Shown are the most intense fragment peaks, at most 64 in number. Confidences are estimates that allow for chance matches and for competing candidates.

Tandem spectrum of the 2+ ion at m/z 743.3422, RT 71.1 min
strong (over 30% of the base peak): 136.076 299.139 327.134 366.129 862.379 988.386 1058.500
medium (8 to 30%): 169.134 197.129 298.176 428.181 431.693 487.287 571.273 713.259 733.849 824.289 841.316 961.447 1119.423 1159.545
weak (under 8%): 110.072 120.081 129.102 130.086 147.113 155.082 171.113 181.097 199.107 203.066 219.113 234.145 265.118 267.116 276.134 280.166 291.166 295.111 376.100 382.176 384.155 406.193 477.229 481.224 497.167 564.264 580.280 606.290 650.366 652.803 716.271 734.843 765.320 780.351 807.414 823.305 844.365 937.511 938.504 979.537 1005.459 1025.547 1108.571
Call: YYTPVPC[Methylthio]EPATAK - 99%
PTMs: methylthio (MMTS) blocking on C7
Formula: C67H100N14O20S2
Share of listed intensity explained: 68%
Backbone bonds with an ion: 7 of 12
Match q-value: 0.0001
Protein: Signal transducer and activator of transcription (Stat5b, A0A0G2JSR4)
Organism: Rattus norvegicus
Order taken from the database: C7-E8, P9-A12
Explained peaks: {"129.10": "y1-H2O", "130.09": "y1-NH3", "136.08": "imm. Y", "147.11": "y1", "169.13": "int. PV-CO", "171.11": "int. TP-CO", "181.10": "int. TP-H2O", "197.13": "int. PV", "199.11": "int. TP", "265.12": "int. YT", "280.17": "int. TPV-H2O", "298.18": "int. TPV", "299.14": "a2", "327.13": "b2", "376.10": "int. PC[Methylthio]E", "428.18": "b3", "431.69": "y8^2", "481.22": "y9^2", "487.29": "y5", "571.27": "y11-H2O^2", "580.28": "y11^2", "606.29": "b5-H2O", "652.80": "y12-H2O^2", "765.32": "y7", "844.37": "y8-H2O", "862.38": "y8", "961.45": "y9", "1058.50": "y10", "1159.55": "y11"}

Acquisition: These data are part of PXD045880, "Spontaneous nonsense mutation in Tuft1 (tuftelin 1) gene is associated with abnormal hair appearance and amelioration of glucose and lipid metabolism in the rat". The analysed material came from Rattus norvegicus. Sample conditions: strain: BXH6 recombinant inbred; material: liver; genotype: Tuft1 nonsense mutant. Enzyme used for proteolysis: trypsin. Spectra from Orbitrap Exploris 480, fragmentation method HCD.